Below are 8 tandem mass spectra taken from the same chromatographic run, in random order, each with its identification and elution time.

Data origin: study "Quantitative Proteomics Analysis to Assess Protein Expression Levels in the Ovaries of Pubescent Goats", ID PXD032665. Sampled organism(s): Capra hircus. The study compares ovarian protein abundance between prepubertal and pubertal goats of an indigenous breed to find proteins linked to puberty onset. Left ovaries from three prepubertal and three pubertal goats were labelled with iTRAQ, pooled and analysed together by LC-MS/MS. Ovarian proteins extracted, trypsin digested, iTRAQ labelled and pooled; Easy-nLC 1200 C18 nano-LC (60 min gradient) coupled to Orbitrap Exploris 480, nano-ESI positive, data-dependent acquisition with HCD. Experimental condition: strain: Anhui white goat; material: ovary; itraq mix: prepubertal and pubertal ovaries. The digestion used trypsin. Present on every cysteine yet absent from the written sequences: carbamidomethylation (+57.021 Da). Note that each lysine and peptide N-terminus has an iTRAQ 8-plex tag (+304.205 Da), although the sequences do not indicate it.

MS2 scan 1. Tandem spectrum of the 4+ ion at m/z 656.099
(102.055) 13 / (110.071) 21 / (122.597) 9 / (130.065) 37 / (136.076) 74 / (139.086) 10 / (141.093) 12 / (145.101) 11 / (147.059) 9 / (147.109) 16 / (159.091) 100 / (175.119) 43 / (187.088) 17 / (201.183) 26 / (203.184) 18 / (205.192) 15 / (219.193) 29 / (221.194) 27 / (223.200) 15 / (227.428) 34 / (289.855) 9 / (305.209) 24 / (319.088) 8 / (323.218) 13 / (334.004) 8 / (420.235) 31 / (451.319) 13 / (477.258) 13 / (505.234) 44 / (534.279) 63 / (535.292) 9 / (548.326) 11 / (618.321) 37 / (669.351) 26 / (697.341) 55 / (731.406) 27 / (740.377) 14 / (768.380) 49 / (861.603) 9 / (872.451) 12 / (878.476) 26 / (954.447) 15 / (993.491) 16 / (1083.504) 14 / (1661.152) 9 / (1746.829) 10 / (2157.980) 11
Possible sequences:
1. DGGYAWEIKDFLISQDR [almost certain]
Fragment ions: imm E (102.055), imm Y (136.076), imm W (159.091), y1 (175.119), intact tag (305.209), b1 (420.235), b2 (477.258), y4 (505.234), b3 (534.279), y5 (618.321), a4 (669.351), b4 (697.341), y6 (731.406), b5 (768.380), b10^2+ (872.451), y7 (878.476), b6 (954.447), y8 (993.491), b7 (1083.504)
Recorded at 56.5 min

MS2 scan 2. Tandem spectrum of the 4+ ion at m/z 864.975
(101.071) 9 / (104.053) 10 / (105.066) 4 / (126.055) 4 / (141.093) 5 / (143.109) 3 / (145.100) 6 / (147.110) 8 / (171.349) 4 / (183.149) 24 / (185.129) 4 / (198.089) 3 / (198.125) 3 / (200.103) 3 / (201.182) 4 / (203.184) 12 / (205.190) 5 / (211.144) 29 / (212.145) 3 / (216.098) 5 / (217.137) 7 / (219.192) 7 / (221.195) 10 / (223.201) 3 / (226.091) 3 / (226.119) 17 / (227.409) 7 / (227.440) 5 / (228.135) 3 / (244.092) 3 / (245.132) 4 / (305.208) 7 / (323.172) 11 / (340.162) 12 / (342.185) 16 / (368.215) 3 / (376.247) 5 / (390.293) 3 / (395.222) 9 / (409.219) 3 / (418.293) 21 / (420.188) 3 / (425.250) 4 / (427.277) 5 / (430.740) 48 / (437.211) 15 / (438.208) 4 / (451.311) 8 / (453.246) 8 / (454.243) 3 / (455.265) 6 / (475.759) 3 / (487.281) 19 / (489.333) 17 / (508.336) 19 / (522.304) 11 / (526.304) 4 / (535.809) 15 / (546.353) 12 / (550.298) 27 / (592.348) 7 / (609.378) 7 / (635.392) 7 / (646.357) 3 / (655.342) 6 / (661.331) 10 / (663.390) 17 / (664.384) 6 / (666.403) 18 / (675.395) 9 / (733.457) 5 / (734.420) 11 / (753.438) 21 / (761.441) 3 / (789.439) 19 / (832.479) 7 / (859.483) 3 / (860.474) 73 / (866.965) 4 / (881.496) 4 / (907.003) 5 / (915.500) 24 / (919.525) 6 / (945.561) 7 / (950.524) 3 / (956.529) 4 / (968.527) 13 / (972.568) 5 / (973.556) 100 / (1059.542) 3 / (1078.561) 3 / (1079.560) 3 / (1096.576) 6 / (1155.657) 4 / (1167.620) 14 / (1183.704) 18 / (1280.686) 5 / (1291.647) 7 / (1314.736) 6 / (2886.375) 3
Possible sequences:
1. IQENALPLMLAEPPQNLIAQSQSGTGK [almost certain]
Fragment ions: imm Q (101.071), imm M (104.053), int LP-CO (183.149), int AL (185.129), int PQ-CO (198.125), int AQ (200.103), int LP (211.144), int LP 13C (212.145), int QS (216.098), int LM-CO (217.137), int PQ (226.119), int NL (228.135), int EN (244.092), int LM (245.132), int PPQ (323.172), int PQN (340.162), int PLM (342.185), y5-H2O^2+ (368.215), a1 (390.293), b1 (418.293), int PPQN (437.211), y1 (451.311), int PQNL (453.246), int LPLM (455.265), y7-H2O^2+ (475.759), y2 (508.336), int PLMLA (526.304), b2 (546.353), int PPQNL (550.298), y3-NH3 (592.348), y3 (609.378), int PLMLAE (655.342), y4 (666.403), b3 (675.395), y5 (753.438), a4 (761.441), b4 (789.439), a5 (832.479), b5 (860.474), y14^2+ (866.965), y6 (881.496), y15^2+ (915.500), a6 (945.561), y7-H2O (950.524), b6-NH3 (956.529), y7 (968.527), b6 (973.556), y8-H2O (1078.561), y8-NH3 (1079.560), y8 (1096.576), y9 (1167.620), b8 (1183.704), y10 (1280.686), b9 (1314.736)
Recorded at 57.0 min

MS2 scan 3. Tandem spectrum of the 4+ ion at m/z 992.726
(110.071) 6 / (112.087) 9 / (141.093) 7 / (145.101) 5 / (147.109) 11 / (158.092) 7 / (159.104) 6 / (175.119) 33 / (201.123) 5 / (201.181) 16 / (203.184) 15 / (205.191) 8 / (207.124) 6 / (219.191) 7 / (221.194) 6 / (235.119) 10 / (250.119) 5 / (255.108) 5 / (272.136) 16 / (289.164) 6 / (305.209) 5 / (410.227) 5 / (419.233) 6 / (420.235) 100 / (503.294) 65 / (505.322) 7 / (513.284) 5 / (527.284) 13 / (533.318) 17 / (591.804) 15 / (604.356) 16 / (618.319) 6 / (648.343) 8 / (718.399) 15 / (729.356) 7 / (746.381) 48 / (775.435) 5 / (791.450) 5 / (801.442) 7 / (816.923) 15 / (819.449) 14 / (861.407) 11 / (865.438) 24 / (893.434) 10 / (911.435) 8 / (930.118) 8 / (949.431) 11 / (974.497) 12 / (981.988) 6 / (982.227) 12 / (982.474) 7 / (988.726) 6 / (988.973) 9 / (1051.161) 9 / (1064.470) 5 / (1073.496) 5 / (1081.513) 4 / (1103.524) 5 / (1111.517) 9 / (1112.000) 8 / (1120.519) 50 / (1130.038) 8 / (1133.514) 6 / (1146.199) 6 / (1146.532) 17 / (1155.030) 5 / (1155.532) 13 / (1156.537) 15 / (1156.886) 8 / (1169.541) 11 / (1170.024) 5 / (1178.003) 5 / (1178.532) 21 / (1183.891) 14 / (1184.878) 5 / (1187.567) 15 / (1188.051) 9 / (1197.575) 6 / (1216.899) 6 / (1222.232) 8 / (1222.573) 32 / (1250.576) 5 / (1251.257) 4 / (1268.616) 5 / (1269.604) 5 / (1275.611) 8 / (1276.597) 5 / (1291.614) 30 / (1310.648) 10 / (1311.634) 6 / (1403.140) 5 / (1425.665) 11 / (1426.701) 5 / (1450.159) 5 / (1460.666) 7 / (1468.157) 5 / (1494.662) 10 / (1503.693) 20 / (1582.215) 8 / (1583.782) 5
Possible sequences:
1. DIANTPHELYRNNYATMRPDSTEIDQDTINR [almost certain]
Fragment ions: imm H (110.071), imm R-NH3 (112.087), y1-NH3 (158.092), y1 (175.119), int PH-CO (207.124), int PH (235.119), y2-NH3 (272.136), y2 (289.164), b1 (420.235), y4 (503.294), a2 (505.322), b7^2+ (527.284), b2 (533.318), b8^2+ (591.804), b3 (604.356), y5 (618.319), b9^2+ (648.343), b4 (718.399), y6-NH3 (729.356), y6 (746.381), a5 (791.450), b5-H2O (801.442), b5 (819.449), y7 (861.407), y8 (974.497), y9 (1103.524), y19-H2O^2+ (1111.517), y19-NH3^2+ (1112.000), y19^2+ (1120.519), b17-NH3^2+ (1146.532), y10-NH3 (1187.567), y11 (1291.614), y13 (1503.693)
Recorded at 38.2 min

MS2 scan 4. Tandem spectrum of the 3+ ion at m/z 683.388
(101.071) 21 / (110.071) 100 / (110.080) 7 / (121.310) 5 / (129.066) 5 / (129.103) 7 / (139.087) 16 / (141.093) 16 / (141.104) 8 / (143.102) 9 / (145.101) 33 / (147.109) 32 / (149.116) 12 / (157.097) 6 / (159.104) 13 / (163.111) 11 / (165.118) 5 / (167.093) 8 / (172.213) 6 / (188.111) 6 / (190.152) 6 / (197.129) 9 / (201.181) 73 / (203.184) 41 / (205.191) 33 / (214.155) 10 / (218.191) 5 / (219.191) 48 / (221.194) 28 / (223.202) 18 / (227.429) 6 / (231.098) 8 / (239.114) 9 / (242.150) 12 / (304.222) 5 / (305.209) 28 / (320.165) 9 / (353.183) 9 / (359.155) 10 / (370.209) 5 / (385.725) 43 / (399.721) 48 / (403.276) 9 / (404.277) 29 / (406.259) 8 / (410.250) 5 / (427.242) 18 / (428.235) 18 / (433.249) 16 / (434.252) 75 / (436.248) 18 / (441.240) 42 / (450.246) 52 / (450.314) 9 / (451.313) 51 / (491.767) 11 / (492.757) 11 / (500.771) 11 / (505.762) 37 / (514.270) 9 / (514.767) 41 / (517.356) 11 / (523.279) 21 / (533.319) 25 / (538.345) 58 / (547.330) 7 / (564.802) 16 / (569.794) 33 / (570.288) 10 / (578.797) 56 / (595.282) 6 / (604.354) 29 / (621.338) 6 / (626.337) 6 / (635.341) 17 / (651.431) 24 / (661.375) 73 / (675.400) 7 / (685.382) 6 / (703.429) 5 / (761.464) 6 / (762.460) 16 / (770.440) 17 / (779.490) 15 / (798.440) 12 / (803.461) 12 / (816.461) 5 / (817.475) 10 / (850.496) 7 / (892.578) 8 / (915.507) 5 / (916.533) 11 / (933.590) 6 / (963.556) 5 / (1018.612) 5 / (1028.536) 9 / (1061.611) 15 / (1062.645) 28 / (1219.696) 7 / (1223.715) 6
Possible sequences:
1. EVAGHTEQLQISK [almost certain]
Fragment ions: imm Q (101.071), imm H (110.071), int AG (129.066), int QL-CO (214.155), int TE (231.098), int HT (239.114), int QL (242.150), intact tag (305.209), int TEQ (359.155), int QLQ (370.209), b5^2+ (399.721), a1 (406.259), b1 (434.252), b6-H2O^2+ (441.240), b6^2+ (450.246), y1 (451.313), b7-H2O^2+ (505.762), b7^2+ (514.767), b2 (533.319), y2 (538.345), b8-H2O^2+ (569.794), b8-NH3^2+ (570.288), b8^2+ (578.797), b3 (604.354), b9-H2O^2+ (626.337), b9^2+ (635.341), y3 (651.431), b4 (661.375), y9-H2O^2+ (685.382), y4-H2O (761.464), y4-NH3 (762.460), a5 (770.440), y4 (779.490), b5 (798.440), y5 (892.578), b7 (1028.536)
Recorded at 31.9 min

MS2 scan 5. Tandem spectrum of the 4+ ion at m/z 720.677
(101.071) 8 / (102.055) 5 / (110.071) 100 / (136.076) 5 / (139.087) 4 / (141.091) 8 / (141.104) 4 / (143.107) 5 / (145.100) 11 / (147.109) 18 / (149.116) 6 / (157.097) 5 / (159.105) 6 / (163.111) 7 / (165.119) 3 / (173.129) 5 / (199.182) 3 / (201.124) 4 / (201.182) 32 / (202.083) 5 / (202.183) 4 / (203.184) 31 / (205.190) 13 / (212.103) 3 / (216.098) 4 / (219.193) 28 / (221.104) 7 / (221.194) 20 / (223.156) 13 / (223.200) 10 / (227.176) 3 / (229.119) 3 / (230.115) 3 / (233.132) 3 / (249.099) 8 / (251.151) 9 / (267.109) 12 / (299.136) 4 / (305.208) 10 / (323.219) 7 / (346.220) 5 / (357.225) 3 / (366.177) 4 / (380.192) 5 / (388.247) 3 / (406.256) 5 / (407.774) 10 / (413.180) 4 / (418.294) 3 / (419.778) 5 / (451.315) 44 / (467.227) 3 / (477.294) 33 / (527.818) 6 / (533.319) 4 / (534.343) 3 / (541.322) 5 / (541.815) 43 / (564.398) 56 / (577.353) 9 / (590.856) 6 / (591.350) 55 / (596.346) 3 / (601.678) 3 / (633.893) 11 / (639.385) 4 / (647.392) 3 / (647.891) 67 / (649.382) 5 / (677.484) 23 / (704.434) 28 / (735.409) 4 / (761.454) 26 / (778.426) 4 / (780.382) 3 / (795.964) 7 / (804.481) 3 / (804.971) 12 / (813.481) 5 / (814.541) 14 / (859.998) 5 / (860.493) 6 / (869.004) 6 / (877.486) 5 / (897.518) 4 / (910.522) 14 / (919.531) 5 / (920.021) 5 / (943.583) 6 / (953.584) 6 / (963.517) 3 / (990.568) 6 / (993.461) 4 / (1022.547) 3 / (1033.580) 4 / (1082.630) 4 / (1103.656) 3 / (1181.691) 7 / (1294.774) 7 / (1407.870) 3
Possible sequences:
1. TKDEVLINSQTVEHIIK [almost certain]
Fragment ions: imm Q (101.071), imm E (102.055), imm H (110.071), int TV-CO (173.129), int LI-CO (199.182), int TV (201.124), int NS (202.083), int SQ (216.098), int HI-CO (223.156), int LI (227.176), int EV (229.119), int EH-H2O (249.099), int HI (251.151), int EH (267.109), intact tag (305.208), int VEH (366.177), int EHI (380.192), b1 (406.256), y4^2+ (407.774), b2^2+ (419.778), y1 (451.315), b3^2+ (477.294), b4^2+ (541.815), y2 (564.398), b5^2+ (591.350), b6-NH3^2+ (639.385), b6^2+ (647.891), y3 (677.484), b7^2+ (704.434), b8^2+ (761.454), b9-H2O^2+ (795.964), b9^2+ (804.971), y4 (814.541), b10-H2O^2+ (859.998), b10-NH3^2+ (860.493), b10^2+ (869.004), b11-H2O^2+ (910.522), b11^2+ (919.531), y5 (943.583), b3 (953.584), b13^2+ (1033.580), b4 (1082.630), b5 (1181.691), b6 (1294.774), b7 (1407.870)
Recorded at 43.9 min

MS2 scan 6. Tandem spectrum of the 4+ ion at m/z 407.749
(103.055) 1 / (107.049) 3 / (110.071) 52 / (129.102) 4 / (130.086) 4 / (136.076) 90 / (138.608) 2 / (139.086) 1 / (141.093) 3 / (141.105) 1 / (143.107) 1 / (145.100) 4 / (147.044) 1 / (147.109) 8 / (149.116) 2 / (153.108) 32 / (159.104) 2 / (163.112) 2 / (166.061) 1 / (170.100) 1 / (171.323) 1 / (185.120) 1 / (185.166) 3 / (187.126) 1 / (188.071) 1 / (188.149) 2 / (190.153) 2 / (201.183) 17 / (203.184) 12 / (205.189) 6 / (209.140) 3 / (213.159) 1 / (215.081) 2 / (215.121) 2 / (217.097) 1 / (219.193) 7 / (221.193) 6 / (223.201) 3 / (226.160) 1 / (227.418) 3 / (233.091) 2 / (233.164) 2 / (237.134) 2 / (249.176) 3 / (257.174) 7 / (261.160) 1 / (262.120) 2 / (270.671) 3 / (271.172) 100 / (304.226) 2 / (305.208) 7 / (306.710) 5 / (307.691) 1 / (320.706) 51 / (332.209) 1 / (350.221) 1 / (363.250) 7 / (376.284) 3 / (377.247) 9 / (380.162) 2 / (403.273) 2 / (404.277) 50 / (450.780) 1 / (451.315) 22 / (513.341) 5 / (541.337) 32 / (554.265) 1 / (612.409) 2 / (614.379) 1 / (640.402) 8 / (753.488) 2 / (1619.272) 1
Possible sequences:
1. VHVIFNYK [almost certain]
Fragment ions: imm H (110.071), imm Y (136.076), int HV-CO (209.140), int VI (213.159), y1^2+ (226.160), int IF-CO (233.164), int HV (237.134), int IF (261.160), b2^2+ (271.172), intact tag (305.208), y2^2+ (307.691), b3^2+ (320.706), a1 (376.284), b4^2+ (377.247), b1 (404.277), b5^2+ (450.780), y1 (451.315), a2 (513.341), b2 (541.337), a3 (612.409), y2 (614.379), b3 (640.402), b4 (753.488)
Recorded at 40.5 min

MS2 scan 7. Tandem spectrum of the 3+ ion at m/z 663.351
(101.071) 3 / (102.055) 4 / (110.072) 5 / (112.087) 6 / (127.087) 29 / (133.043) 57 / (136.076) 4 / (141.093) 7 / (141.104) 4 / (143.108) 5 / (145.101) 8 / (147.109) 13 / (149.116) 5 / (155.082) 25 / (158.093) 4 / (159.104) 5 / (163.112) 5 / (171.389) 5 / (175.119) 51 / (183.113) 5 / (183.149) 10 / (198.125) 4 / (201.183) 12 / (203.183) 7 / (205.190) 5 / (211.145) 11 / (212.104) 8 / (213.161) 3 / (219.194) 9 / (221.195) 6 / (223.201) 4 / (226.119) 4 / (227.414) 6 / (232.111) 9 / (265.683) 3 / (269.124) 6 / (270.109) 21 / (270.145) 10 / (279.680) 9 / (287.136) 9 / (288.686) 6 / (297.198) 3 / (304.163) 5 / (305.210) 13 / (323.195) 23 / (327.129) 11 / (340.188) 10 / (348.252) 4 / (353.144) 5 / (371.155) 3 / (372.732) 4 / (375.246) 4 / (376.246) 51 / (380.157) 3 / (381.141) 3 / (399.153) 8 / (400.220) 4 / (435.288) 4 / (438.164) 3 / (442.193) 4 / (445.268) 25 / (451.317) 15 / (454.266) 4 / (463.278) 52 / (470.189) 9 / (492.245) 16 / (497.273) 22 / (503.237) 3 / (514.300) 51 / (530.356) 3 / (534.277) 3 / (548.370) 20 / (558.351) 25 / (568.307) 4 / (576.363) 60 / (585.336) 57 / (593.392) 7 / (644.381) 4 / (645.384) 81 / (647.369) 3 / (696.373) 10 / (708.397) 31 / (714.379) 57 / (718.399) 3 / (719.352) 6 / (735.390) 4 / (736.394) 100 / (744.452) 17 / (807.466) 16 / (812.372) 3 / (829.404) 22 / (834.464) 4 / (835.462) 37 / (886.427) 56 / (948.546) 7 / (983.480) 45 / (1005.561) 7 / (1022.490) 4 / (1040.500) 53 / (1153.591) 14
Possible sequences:
1. ASLCVLGPGDEAPLER [almost certain]
Fragment ions: imm E (102.055), imm R-NH3 (112.087), int GP-CO (127.087), imm C(cam) (133.043), int GP (155.082), y1-NH3 (158.093), y1 (175.119), int PL-CO (183.149), int PL (211.145), int GPG (212.104), int VL (213.161), int PGD (270.109), y2-NH3 (287.136), y2 (304.163), int GPGD (327.129), int PLE (340.188), a1 (348.252), b1 (376.246), int PGDE (399.153), y3-NH3 (400.220), a2 (435.288), b2-H2O (445.268), b2 (463.278), int PGDEA (470.189), y9^2+ (492.245), y4-NH3 (497.273), y4 (514.300), a3 (548.370), b3-H2O (558.351), y5-NH3 (568.307), b3 (576.363), y5 (585.336), y6-H2O (696.373), a4 (708.397), y6 (714.379), b4-H2O (718.399), b4 (736.394), a5 (807.466), y7-NH3 (812.372), y7 (829.404), b5 (835.462), y8 (886.427), b6 (948.546), y9 (983.480), b7 (1005.561), y10-H2O (1022.490), y10 (1040.500), y11 (1153.591)
Recorded at 45.0 min

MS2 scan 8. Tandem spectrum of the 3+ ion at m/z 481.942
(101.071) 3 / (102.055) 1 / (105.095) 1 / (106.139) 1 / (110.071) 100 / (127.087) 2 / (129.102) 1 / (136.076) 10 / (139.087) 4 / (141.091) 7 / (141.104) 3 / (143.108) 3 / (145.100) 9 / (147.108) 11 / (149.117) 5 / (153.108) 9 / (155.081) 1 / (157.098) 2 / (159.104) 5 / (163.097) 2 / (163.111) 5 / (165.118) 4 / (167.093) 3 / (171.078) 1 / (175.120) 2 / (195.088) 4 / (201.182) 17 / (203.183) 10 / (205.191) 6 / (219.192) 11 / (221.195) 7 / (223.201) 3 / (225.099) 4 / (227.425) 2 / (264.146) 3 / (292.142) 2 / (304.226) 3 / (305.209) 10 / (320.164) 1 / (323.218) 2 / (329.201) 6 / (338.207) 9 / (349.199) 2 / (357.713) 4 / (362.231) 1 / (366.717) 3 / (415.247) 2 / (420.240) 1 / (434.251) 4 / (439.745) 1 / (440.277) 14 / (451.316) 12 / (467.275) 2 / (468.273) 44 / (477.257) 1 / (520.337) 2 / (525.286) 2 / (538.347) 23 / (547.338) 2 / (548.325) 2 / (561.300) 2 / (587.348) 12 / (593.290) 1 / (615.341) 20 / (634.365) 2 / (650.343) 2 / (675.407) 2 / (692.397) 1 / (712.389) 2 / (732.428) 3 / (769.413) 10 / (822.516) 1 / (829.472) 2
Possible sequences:
1. YFPGHSK [almost certain]
Fragment ions: imm H (110.071), int PG-CO (127.087), imm Y (136.076), int PG (155.081), int GH-CO (167.093), int GH (195.088), int HS (225.099), intact tag (305.209), y3-H2O^2+ (329.201), y3^2+ (338.207), y4-H2O^2+ (357.713), y4^2+ (366.717), y5^2+ (415.247), a1 (440.277), y1 (451.316), b1 (468.273), y2-H2O (520.337), y2 (538.347), a2 (587.348), b2 (615.341), y3 (675.407), b3 (712.389), y4 (732.428), b4 (769.413), y5 (829.472)
Recorded at 26.7 min